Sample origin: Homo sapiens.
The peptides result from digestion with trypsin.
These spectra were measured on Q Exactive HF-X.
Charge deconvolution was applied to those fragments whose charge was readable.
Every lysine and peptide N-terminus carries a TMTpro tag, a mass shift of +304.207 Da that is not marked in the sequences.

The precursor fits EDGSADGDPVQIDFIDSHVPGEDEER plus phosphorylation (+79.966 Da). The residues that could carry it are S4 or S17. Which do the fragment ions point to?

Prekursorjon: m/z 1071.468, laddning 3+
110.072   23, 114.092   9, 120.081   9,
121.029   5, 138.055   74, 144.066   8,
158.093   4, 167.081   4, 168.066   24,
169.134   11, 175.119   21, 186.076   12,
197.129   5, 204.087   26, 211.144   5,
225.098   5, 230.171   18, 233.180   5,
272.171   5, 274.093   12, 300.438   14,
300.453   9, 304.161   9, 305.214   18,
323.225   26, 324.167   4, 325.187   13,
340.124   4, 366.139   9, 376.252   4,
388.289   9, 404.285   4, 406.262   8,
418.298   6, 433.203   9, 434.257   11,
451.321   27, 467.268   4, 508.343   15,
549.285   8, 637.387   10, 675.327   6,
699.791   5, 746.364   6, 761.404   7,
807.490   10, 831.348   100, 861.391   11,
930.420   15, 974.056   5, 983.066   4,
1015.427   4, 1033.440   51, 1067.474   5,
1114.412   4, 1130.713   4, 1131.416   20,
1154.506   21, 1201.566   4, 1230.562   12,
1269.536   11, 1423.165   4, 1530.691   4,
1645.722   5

Take b8 at 1131.416, y10 at 1154.506 and y11 at 1269.536: this evidence fits S4 and not S17. Localized to S4: EDGS(ph)ADGDPVQIDFIDSHVPGEDEER.

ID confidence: 0.99
Ion assignments: 110.072 is imm(H) | 120.081 is imm(F) | 158.093 is y1-NH3 | 169.134 is int. PV-CO | 175.119 is y1 | 197.129 is int. PV | 225.098 is int. SH | 304.161 is y2 | 305.214 is cleaved tag | 324.167 is int. SHV | 325.187 is int. PVQ | 340.124 is int. DSH | 406.262 is a1 | 433.203 is y3 | 434.257 is b1 | 549.285 is b2 | 675.327 is b4-H3PO4 | 746.364 is b5-H3PO4 | 831.348 is y7 | 861.391 is b6-H3PO4 | 930.420 is y8 | 1033.440 is b8-H3PO4 | 1067.474 is y9 | 1131.416 is b8 | 1154.506 is y10 | 1269.536 is y11